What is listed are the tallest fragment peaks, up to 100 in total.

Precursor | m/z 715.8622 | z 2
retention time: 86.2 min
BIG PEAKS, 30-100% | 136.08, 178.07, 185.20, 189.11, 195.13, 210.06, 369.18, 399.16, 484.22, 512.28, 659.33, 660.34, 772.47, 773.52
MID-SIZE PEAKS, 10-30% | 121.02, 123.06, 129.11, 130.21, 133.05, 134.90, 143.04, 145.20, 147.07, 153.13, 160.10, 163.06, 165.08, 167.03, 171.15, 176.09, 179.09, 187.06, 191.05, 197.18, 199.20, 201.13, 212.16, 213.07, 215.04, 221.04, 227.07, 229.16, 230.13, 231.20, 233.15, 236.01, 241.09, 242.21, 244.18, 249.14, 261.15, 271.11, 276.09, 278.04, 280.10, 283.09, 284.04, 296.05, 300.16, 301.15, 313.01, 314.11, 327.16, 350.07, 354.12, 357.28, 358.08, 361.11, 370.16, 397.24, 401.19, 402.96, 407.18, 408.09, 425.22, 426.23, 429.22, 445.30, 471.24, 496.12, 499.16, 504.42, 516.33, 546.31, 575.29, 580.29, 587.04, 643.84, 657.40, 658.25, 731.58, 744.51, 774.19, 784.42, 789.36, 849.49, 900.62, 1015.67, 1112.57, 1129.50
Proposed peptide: DPEGLFLQDNIVA
Probability correct: 99%
Alternative assignments: none
Mods: none | Formula: C64H99N15O22 | Theoretical neutral mass: 1429.7089 Da | Precursor mass error: +0.7 ppm | Explained intensity: 22% | Bond coverage: 6 of 12 | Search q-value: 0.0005 | Neutral mass: 1429.710 Da | Residues whose order the peaks leave open: D1-G4, Q8-N10, V12-A13
Marked peaks: [(171.15, "y2-H2O"), (185.20, "a2"), (189.11, "y2"), (195.13, "b2-H2O"), (399.16, "b4"), (512.28, "b5"), (659.33, "y6"), (660.34, "y6 M+1"), (772.47, "y7"), (773.52, "y7 M+1"), (1129.50, "b10")]

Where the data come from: Protease used: trypsin. Fragmented by HCD. The fragment scans are low resolution (about ±0.5 m/z).